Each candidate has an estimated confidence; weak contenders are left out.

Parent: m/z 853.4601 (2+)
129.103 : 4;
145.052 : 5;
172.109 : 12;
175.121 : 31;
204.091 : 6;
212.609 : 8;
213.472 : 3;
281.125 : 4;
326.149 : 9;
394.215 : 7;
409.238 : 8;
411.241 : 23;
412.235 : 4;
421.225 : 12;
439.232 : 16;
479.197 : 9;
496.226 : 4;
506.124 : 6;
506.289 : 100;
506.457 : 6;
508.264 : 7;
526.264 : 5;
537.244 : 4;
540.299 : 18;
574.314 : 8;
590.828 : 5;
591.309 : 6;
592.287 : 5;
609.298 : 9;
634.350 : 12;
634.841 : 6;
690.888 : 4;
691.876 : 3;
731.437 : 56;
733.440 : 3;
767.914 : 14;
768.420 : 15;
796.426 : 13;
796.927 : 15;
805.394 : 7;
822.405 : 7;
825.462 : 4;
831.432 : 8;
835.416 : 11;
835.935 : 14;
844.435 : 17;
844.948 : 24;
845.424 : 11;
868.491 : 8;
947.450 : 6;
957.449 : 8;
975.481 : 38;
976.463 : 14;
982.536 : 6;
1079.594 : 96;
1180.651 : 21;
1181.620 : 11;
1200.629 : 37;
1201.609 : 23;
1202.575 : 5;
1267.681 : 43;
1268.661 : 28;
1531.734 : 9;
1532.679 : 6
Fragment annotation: 175.121 [y1 +R], 409.238 [y3 +PH], 506.289 [y4 +P], 731.437 [y6 +PK], 868.491 [y7 +H], 982.536 [y9 +GG], 1079.594 [y10 +P], 540.299 [y10++], 1180.651 [y11 +T], 590.828 [y11++], 1267.681 [y12 +S], 634.350 [y12++], 690.888 [y13++ +L], 767.914 [y15++ +PG], 796.426 [y16++ +G], 326.149 [b5], 439.232 [b6 +L], 526.264 [b7 +S], 975.481 [b12], 1200.629 [b14 +PK], 421.225 [b6-H2O], 508.264 [b7-H2O], 609.298 [b8-H2O], 957.449 [b12-H2O], 592.287 [b14-NH3++], 411.241 [a6], 844.435 [p-H2O++], 844.948 [p-NH3++], 574.314 [int(PGGHPK)], 768.420 [y15++ iso1], 796.927 [y16++ iso1]
Peptide: GGGPGLSTPGGHPKPPHR
Estimated confidence: 99%
Elemental formula: C74H116N26O21
Theoretical neutral mass: 1704.8808 Da
Intensity explained: 72%
Peptide ends: one end was not made by the enzyme
Residues whose order the peaks leave open: P4-G5, P13-K14, P16-H17

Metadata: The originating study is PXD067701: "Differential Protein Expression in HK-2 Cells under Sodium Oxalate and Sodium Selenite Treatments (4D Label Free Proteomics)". Taxonomy: Homo sapiens. The sample: strain: HK-2; material: cells. Cleavage enzyme: trypsin. Data were collected with HCD fragmentation on Q Exactive.